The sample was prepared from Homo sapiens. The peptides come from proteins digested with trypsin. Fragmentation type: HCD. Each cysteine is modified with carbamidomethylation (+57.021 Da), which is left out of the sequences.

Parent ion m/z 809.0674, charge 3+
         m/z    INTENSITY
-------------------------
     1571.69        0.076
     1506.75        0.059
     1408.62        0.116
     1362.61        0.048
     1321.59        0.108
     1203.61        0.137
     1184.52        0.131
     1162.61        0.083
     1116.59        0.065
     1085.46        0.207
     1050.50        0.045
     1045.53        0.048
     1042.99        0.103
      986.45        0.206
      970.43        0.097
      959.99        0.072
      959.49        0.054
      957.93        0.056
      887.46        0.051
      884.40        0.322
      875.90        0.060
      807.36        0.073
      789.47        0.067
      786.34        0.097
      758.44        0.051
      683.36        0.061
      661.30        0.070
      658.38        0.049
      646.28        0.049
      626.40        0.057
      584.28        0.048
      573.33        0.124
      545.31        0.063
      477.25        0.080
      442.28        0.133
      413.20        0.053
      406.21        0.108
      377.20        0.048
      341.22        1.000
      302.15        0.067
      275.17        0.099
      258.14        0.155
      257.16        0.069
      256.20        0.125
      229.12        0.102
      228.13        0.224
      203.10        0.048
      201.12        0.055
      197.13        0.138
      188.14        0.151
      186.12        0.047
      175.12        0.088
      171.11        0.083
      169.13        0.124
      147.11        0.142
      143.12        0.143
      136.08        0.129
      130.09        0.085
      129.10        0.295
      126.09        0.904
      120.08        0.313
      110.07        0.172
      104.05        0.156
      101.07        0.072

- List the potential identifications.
  (ac)-LGKLGFPVYSHVDYSNEAMQK
Match confidence: 95%

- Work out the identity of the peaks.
  147.11 [y1] | 275.17 [y2] | 406.21 [y3] | 477.25 [y4] | 807.36 [y7] | 970.43 [y8] | 1085.46 [y9] | 1184.52 [y10] | 1321.59 [y11] | 661.30 [y11^2+] | 1408.62 [y12] | 1571.69 [y13] | 786.34 [y13^2+] | 884.40 [y15^2+] | 957.93 [y16^2+] | 986.45 [y17^2+] | 1042.99 [y18^2+] | 341.22 [b3] | 171.11 [b3^2+] | 658.38 [b6] | 129.10 [y1-H2O] | 130.09 [y1-NH3] | 257.16 [y2-H2O] | 258.14 [y2-NH3] | 875.90 [y15-NH3^2+] | 169.13 [int PV-CO] | 186.12 [int GK] | 197.13 [int PV] | 302.15 [int GFP] | 584.28 [int PVYSH] | 101.07 [imm Q] | 104.05 [imm M] | 110.07 [imm H] | 120.08 [imm F] | 136.08 [imm Y]

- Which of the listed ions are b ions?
  b3 and b6.

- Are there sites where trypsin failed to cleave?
  The number of missed sites is 1: after K3.